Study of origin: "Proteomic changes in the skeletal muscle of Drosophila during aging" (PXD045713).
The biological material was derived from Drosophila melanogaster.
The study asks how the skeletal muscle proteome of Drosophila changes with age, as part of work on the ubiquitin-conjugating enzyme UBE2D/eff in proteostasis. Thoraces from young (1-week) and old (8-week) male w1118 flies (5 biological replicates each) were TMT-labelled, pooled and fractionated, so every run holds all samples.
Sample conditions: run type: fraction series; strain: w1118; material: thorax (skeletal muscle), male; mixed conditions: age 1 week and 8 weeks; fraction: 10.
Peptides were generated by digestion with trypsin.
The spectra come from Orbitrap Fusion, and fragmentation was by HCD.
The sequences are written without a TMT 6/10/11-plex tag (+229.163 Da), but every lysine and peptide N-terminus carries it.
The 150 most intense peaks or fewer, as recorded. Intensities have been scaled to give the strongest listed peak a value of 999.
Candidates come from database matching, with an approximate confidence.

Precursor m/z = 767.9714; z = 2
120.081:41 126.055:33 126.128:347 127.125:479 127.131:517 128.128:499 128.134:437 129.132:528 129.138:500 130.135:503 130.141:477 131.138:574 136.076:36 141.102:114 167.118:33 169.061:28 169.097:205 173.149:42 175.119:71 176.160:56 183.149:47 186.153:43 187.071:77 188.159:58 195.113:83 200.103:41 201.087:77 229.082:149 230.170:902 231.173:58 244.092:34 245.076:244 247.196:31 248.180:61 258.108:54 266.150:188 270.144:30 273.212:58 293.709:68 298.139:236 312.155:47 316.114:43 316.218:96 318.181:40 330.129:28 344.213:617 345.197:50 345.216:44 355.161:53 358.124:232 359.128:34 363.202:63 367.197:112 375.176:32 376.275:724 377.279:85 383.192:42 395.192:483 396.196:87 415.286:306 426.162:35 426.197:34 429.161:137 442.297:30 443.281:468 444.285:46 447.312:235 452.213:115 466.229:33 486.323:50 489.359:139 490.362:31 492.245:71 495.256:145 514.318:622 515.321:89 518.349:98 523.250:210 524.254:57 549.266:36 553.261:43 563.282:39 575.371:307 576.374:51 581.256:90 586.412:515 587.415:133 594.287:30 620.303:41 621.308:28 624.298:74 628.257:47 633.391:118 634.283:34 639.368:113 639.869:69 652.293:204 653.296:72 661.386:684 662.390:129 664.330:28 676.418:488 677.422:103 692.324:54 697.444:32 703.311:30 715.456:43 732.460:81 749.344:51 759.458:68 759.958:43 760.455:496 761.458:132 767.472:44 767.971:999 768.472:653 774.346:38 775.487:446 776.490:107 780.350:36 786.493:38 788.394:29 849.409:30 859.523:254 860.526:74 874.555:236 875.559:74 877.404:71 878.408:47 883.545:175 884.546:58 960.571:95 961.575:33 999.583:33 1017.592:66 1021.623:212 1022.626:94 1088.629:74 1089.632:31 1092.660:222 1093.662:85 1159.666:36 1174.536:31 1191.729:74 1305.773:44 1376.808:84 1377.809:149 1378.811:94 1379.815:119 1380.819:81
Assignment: NVAFVVTGAAK
Confidence in the match: very strong
PTMs: only the fixed ones; Matched intensity: 68%; Bond coverage: 10 of 10; Protein match: Probable 6-phosphogluconolactonase (Pgls, Q9VZ64); Species: Drosophila melanogaster; Measured neutral mass: 1533.928 Da; Residues whose order the peaks leave open: none
Labelled peaks:
- precursor++, 767.971
- whole tag, 230.170
- y1+, 376.275
- b4+, 661.386
- precursor++ M+1, 768.472
- b3+, 514.318
- b1+, 344.213
- reporter, 131.138
- reporter, 129.132
- reporter, 127.131
- reporter, 130.135
- reporter, 129.138
- reporter, 128.128
- b5+, 760.455
- y5+, 676.418
- reporter, 127.125
- reporter, 130.141
- b2+, 443.281
- y6+, 775.487
- reporter, 128.134
- reporter, 126.128
- y4+, 575.371
- a2+, 415.286
- b6+, 859.523
- y7+, 874.555
- y2+, 447.312
- y9+, 1092.660
- y8+, 1021.623
- b5+ M+1, 761.458
- b4+ M+1, 662.390
- a4+, 633.391
- y6+ M+1, 776.490
- y5+ M+1, 677.422
- y3+, 518.349
- a1+, 316.218
- b7+, 960.571
- y8+ M+1, 1022.626
- b3+ M+1, 515.321
- y9+ M+1, 1093.662
- y1+ M+1, 377.279
- a5+, 732.460
- b9+, 1088.629
- b6+ M+1, 860.526
- y7+ M+1, 875.559
- y10+, 1191.729
- precursor-NH3++, 759.458
- b8+, 1017.592
- whole tag M+1, 231.173
- y4+ M+1, 576.374
- a3+, 486.323
- b2+ M+1, 444.285
- b1+ M+1, 345.216
- precursor-NH3++ M+1, 759.958
- int(GAA), 200.103
- F immonium, 120.081
- int(VAF), 318.181
- b10+, 1159.666
- b7+ M+1, 961.575
- b8-H2O+, 999.583
- b9+ M+1, 1089.632